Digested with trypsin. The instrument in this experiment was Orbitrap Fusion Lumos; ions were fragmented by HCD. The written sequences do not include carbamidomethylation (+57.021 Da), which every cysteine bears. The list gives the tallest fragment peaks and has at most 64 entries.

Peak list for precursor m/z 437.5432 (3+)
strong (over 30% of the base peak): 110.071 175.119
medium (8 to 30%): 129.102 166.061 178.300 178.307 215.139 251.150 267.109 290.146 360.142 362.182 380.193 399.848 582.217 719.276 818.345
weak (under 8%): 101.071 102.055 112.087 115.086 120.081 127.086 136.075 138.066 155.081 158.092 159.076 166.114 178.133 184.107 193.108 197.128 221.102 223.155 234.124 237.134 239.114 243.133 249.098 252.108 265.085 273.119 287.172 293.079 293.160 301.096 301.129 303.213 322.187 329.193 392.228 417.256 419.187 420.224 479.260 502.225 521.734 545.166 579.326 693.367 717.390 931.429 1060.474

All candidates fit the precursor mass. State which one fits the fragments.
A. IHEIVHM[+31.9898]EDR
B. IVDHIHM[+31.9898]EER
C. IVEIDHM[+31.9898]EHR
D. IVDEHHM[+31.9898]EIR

A

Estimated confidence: 0.90
Peak assignments: Imm-H = 110.071, y1 = 175.119, y4 = 582.217, y5²⁺ = 360.142, y5 = 719.276, b3 = 380.193, int EI-CO = 215.139, int HE = 267.109, b2 = 251.150, b3-H2O = 362.182, y2 = 290.146, y6 = 818.345, y9³⁺ = 399.848, y3 = 419.187, a2 = 223.155, int HEIV = 479.260, int HE-CO = 239.114, y1-NH3 = 158.092, int HM[+31.9898] = 301.096, Imm-R-NH3 = 112.087, int HE-H2O = 249.098, y7 = 931.429, int EI = 243.133, y8 = 1060.474, y2-NH3 = 273.119, Imm-E = 102.055, int M[+31.9898]E = 293.079, int M[+31.9898]E-CO = 265.085, y8-H2O²⁺ = 521.734, int VH = 237.134, int HM[+31.9898]ED = 545.166